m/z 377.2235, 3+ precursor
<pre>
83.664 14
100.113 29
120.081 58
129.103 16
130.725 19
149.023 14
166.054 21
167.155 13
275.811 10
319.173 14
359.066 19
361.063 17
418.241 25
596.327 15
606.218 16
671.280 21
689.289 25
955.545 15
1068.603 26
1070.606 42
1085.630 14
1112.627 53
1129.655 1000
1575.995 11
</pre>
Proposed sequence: RRTQAVVSGR
Reliability: 90%
Modifications: none; Matched intensity: 71%; Bonds covered: 3 of 9; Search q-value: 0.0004; Observed mass: 1128.649 Da
Peaks accounted for:
  1129.655 prec
  418.241 y4
  955.545 b9
  596.327 b5-NH3
  319.173 y3

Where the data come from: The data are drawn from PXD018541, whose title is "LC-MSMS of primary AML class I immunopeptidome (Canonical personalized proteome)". Source organism: Homo sapiens. Conditions of this sample: material: xenograft tumor from NSG mouse; clinical group: acute myeloid leukemia; extract: MHC class I peptides. Digestion protocol: none (no protease). Instrument | Q Exactive HF.